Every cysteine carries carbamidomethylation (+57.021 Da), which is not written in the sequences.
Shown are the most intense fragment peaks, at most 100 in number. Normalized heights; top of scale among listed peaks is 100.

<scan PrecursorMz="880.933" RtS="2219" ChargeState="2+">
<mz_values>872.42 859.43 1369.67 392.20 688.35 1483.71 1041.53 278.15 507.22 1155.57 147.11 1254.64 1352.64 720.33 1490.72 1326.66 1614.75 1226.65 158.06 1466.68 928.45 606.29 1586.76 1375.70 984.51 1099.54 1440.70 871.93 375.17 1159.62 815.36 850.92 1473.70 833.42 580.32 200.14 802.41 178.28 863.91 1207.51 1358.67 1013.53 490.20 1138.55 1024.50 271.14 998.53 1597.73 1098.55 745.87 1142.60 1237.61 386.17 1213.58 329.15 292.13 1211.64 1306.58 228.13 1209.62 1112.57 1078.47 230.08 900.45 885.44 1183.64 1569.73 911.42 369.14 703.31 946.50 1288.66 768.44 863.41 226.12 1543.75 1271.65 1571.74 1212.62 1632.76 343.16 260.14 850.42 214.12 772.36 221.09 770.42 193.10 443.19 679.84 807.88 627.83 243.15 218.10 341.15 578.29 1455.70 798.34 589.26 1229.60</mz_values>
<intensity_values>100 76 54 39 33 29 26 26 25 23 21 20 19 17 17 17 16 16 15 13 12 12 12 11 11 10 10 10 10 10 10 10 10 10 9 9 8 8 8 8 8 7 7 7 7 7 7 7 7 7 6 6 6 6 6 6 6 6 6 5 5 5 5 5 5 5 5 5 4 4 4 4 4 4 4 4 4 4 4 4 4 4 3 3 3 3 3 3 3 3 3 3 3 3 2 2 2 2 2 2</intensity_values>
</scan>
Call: [Carbamyl]-NIDSEGRILNVDNMK (80%)
Fragment assignments: 147.11: y1, 278.15: y2, 392.20: y3, 507.22: y4, 606.29: y5, 720.33: y6, 833.42: y7, 946.50: y8, 1159.62: y10, 580.32: y10²⁺, 1288.66: y11, 1375.70: y12, 688.35: y12²⁺, 1490.72: y13, 745.87: y13²⁺, 802.41: y14²⁺, 158.06: b1, 271.14: b2, 386.17: b3, 815.36: b7, 928.45: b8, 1041.53: b9, 1155.57: b10, 578.29: b10²⁺, 1254.64: b11, 627.83: b11²⁺, 1369.67: b12, 1483.71: b13, 1614.75: b14, 807.88: b14²⁺, 260.14: y2-H2O, 375.17: y3-NH3, 490.20: y4-NH3, 589.26: y5-NH3, 703.31: y6-NH3, 1142.60: y10-NH3, 1358.67: y12-NH3, 679.84: y12-NH3²⁺, 1473.70: y13-NH3, 369.14: b3-NH3, 798.34: b7-NH3, 911.42: b8-NH3, 1024.50: b9-NH3, 1138.55: b10-NH3, 1237.61: b11-NH3, 1352.64: b12-NH3, 1466.68: b13-NH3, 1597.73: b14-NH3, 243.15: a2, 900.45: a8, 1013.53: a9, 1226.65: a11, 1586.76: a14, 871.93: precursor-H2O²⁺, 872.42: precursor-NH3²⁺, 200.14: int(LN-CO), 214.12: int(NV), 228.13: int(LN), 230.08: int(DN), 329.15: int(NVD), 443.19: int(NVDN)

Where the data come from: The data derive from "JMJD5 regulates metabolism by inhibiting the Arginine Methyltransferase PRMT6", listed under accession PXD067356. Species in the dataset: Homo sapiens and Mus musculus. Sample details: genotype: JMJD5 wild type. The protease used was trypsin. The fragmentation method was HCD, and the measurements were made on Orbitrap Fusion Lumos.